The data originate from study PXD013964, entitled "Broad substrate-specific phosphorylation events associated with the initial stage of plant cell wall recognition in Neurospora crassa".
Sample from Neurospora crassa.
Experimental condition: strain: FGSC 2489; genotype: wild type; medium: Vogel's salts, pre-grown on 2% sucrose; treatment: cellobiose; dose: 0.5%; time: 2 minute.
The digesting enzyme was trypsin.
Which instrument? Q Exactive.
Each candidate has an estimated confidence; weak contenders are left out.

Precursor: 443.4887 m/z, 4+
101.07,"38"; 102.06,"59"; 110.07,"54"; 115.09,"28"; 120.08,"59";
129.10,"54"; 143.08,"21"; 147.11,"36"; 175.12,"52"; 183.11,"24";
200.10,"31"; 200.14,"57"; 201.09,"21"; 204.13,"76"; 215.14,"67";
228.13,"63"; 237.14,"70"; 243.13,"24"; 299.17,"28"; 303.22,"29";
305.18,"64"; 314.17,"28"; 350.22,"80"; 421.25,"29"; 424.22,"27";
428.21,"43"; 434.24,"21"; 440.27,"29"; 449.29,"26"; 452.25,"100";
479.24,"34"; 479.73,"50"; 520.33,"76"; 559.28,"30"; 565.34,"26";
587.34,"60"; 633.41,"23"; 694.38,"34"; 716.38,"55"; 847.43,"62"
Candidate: NLAELIAAQMEFHKR (high)
Mods: none; Chemical formula: C78H127N23O22S; Calculated mass: 1769.9247 Da; Mass error: +0.6 ppm; Explained intensity: 59%; Bonds covered: 10 of 14; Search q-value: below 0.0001; From protein: BAR domain-containing protein (NCU11369, V5IM28); Protein positions: 275-289; Protein's organism: Neurospora crassa; Measured neutral mass: 1769.926 Da
Interpreted peaks: 175.12 (y1), 303.22 (y2), 440.27 (y3), 587.34 (y4), 716.38 (y5), 847.43 (y6), 424.22 (y6²⁺), 559.28 (y9²⁺), 228.13 (b2), 299.17 (b3), 428.21 (b4), 479.24 (y7-H2O²⁺), 479.73 (y7-NH3²⁺), 200.14 (a2), 115.09 (internal AA-CO), 143.08 (internal AA), 200.10 (internal AQ), 201.09 (internal AE), 215.14 (internal EL-CO), 243.13 (internal EL), 314.17 (internal LAE), 101.07 (Q immonium), 102.06 (E immonium), 110.07 (H immonium), 120.08 (F immonium)